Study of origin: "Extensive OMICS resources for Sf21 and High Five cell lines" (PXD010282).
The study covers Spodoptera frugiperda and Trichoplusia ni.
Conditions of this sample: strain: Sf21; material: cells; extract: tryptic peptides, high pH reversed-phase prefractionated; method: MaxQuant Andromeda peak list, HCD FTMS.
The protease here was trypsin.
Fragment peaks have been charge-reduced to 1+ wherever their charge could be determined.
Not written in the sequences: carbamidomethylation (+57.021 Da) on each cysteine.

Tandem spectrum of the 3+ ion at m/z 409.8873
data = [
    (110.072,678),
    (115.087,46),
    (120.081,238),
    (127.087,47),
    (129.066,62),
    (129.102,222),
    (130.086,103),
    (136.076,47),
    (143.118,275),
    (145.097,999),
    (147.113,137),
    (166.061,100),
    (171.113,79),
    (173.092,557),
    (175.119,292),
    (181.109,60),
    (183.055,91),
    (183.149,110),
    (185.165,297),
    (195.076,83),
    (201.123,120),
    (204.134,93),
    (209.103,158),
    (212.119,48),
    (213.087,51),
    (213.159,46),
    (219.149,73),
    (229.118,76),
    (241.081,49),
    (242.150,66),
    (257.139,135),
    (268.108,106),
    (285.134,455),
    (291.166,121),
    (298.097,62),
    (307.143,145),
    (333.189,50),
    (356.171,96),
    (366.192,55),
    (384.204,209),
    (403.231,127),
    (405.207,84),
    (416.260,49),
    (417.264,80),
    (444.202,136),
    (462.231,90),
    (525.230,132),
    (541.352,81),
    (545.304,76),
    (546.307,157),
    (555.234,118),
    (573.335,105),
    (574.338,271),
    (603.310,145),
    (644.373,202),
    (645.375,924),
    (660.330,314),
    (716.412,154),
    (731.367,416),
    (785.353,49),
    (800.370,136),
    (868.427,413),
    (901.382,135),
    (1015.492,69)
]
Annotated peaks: 110.072 [immonium H], 120.081 [immonium F], 129.102 [y1-H2O], 130.086 [y1-NH3], 147.113 [y1], 185.165 [a2], 204.134 [y2], 213.159 [b2], 291.166 [y3], 356.171 [int FHA], 366.192 [y8^2], 384.204 [int VFH], 405.207 [y4], 603.310 [y6], 660.330 [y7], 731.367 [y8], 868.427 [y9], 1015.492 [y10]
Best candidate: IVFHAGPTNSGK
ID confidence: 99%
Molecular formula: C55H86N16O16
Monoisotopic mass: 1226.6408 Da
Explained intensity: 33%
Bond coverage: 9 of 11
Measured neutral mass: 1226.640 Da
Order taken from the database: I1-V2, P7-T8